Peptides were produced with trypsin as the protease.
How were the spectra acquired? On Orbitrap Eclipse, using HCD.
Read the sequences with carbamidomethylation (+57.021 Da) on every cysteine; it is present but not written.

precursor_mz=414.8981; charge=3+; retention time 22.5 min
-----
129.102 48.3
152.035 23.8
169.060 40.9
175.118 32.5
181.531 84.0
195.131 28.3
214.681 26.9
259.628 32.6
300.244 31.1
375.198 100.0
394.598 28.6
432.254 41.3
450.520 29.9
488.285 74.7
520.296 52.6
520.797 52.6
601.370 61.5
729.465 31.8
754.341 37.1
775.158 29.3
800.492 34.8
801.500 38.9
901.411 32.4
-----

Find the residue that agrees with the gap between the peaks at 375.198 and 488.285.
It works out to 113.087, which fits leucine or isoleucine (L/I) (residue mass 113.084).

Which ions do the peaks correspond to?
175.118,y1 +R
375.198,y3 +AE
488.285,y4 +L
601.370,y5 +L
729.465,y6 +K
800.492,y7 +A
520.296,y9-H2O^2+
520.797,y9-NH3^2+
169.060,b2-NH3

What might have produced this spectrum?
GQQEAKLLAER
Assignment confidence: 99%
Close rivals: nothing close

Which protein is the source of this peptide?
Nuclear mitotic apparatus protein 1 (NUMA1, Q14980), residues 444 to 454.

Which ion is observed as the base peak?
The peak at m/z 375.198 is the ion y3, which here means the last 3 residues (AER), charge 1+.